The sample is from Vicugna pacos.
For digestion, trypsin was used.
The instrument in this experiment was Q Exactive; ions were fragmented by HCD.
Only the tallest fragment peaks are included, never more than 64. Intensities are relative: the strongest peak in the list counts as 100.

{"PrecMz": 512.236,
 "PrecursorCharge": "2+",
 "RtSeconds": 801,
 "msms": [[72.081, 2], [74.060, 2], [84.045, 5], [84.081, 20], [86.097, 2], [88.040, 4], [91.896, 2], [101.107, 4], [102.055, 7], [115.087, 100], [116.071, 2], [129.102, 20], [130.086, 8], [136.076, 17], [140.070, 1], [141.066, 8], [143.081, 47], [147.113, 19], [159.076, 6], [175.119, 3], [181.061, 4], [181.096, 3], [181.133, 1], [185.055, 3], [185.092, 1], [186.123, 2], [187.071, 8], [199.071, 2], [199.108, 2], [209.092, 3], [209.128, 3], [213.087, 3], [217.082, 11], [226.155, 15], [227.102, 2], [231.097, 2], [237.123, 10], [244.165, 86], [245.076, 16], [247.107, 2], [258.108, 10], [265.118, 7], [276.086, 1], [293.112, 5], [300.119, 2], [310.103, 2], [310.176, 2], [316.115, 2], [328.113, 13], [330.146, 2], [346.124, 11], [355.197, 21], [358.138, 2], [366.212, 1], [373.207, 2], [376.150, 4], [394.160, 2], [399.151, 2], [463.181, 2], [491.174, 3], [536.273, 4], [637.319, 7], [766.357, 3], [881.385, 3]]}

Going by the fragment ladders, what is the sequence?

Taking the precursor at m/z 512.236 with its charge of 2+, we get a neutral mass of 1022.457 Da.

Stepping through the y ions from the C-terminus, beginning from water plus a proton (19.018):
y1 147.113: +128.095 = K
y2 244.165: +97.052 = P
y3 373.207: +129.042 = E
y4 536.273: +163.066 = Y
y5 637.319: +101.046 = T
y6 766.357: +129.038 = E
y7 881.385: +115.028 = D
From the final y ion to the whole peptide (MH+): 142.08 = perhaps A + A

b ladder, starting at 1.007 for a proton, read from the N-terminus:
b2 143.081: +142.074 = perhaps A + A
b3 258.108: +115.027 = D

What the steps support is [142.074 Da]DETYEPK; they leave the rest open.

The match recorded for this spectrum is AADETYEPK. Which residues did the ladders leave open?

Gap 142.074 -> AA (142.074)
The whole peptide comes to 1022.456 Da, against 1022.457 measured.

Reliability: near certain
Peaks accounted for: {"74.060": "immonium T", "84.045": "immonium E-18", "84.081": "immonium K-17", "88.040": "immonium D", "101.107": "immonium K", "102.055": "immonium E", "115.087": "a2", "129.102": "y1-18", "130.086": "y1-17", "136.076": "immonium Y", "143.081": "b2", "147.113": "y1", "159.076": "int(AD-28)", "187.071": "int(AD)", "199.108": "int(EP-28)", "209.092": "int(EP-18)", "213.087": "int(ET-18)", "217.082": "int(DE-28)", "226.155": "y2-18", "227.102": "int(EP)", "231.097": "int(ET)", "237.123": "int(TY-28)", "244.165": "y2", "245.076": "int(DE)", "247.107": "int(TY-18)", "258.108": "b3", "265.118": "int(TY)", "293.112": "int(YE)", "316.115": "int(ADE)", "328.113": "int(DET-18)", "346.124": "int(DET)", "355.197": "y3-18", "373.207": "y3", "376.150": "int(ETY-18)", "394.160": "int(ETY)", "536.273": "y4", "637.319": "y5", "766.357": "y6", "881.385": "y7"}